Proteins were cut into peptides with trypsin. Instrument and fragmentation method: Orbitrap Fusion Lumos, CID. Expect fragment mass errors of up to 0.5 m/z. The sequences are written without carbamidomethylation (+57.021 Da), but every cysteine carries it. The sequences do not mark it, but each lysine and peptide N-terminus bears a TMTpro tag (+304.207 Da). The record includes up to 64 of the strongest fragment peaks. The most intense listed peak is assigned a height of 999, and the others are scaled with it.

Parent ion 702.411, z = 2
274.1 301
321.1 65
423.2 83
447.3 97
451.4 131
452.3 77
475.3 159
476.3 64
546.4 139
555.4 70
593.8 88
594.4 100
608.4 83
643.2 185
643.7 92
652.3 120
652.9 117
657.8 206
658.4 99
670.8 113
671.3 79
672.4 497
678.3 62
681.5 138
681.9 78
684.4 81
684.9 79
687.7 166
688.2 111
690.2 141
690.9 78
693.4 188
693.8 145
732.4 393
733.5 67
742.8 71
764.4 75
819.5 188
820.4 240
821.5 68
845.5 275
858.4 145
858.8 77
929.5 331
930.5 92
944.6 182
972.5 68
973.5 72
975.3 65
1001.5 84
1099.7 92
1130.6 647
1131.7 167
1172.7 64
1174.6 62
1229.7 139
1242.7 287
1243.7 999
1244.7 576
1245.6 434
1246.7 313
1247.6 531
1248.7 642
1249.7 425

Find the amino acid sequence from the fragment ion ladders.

The precursor ion (m/z 702.411, charge 2+) has a neutral mass of 1402.807 Da.

Beginning at water plus a proton (19.018), read the y ions from the C-terminus:
y2 274.1: +255.1 = a mass that would fit R + V
y? 672.4: +398.3 = an open gap
y? 858.4: +186.0 = a mass that would fit W, or A + D, or E + G, or S + V
y? 929.5: +71.1 = A
What is left from the last y ion to MH+: 474.3 = a mass that would fit A + V, or G + L/I, after taking off the terminal +304.21

b series, reading in from the N-terminus, initial value a proton (1.007):
b2 475.3: +474.3 = a mass that would fit A + V, or G + L/I, after taking off the terminal +304.21
b3 546.4: +71.1 = A
b? 732.4: +186.0 = a mass that would fit W, or A + D, or E + G, or S + V
b? 845.5: +113.1 = L/I
b? 944.6: +99.1 = V
b? 1001.5: +56.9 = G
b? 1130.6: +129.1 = E
b? 1229.7: +99.1 = V
From the last b ion up to MH+ less water: 156.1 = R

From these steps alone: [474.3]A[186.0]LVGEVR. Mass does not tell L from I, so L stands for either.

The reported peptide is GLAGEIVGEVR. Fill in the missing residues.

[TMTpro]-GL accounts for the 474.3 gap (calc. 474.313).
GE accounts for the 186.0 gap (calc. 186.064).
Calculated mass 1402.810 Da; observed 1402.807 Da.

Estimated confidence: confident, 99%
Peak identities: y2 (274.1), a2 (447.3), b2 (475.3), b2 M+1 (476.3), b3 (546.4), y6 (672.4), parent-H2O++ (693.4), b5 (732.4), b5 M+1 (733.5), b6 (845.5), y8 (858.4), y9 (929.5), y9 M+1 (930.5), b7 (944.6), a8 (973.5), b8 (1001.5), b9 (1130.6), b9 M+1 (1131.7), b10 (1229.7)